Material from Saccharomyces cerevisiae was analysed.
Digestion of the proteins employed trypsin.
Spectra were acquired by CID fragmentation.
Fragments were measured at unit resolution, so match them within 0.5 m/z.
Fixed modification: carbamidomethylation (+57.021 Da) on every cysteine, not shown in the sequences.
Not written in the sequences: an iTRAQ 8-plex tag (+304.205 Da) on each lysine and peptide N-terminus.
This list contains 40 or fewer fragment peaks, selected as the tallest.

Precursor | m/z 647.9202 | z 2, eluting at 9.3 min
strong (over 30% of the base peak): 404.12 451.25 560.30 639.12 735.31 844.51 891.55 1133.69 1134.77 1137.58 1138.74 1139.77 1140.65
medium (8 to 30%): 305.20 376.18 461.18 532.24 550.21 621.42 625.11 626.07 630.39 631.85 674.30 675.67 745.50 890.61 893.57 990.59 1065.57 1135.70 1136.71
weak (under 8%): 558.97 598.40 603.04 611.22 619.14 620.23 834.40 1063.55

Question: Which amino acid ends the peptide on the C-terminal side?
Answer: Residue: lysine (K).

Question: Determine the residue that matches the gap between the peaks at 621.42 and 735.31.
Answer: A residue mass of 114.04, that of asparagine (N), matches the observed gap of 113.89.

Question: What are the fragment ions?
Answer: 451.25: y1 +K | 550.21: y2 +V | 621.42: y3 +A | 735.31: y4 +N | 834.40: y5 +V | 891.55: y6 +G | 404.12: b1 +V | 461.18: b2 +G | 560.30: b3 +V | 674.30: b4 +N | 745.50: b5 +A | 844.51: b6 +V | 376.18: a1 | 532.24: a3 or y2-H2O | 639.12: prec-H2O++

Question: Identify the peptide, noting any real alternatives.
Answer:
  VGVNAVK (0.99)

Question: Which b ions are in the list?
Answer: b1, b2, b3, b4, b5 and b6.

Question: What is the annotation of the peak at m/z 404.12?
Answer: The ion b1 accounts for m/z 404.12: the first residue (V), charge 1+.

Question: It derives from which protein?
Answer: Pyruvate carboxylase 2 (PYC2, P32327), residues 683 to 689.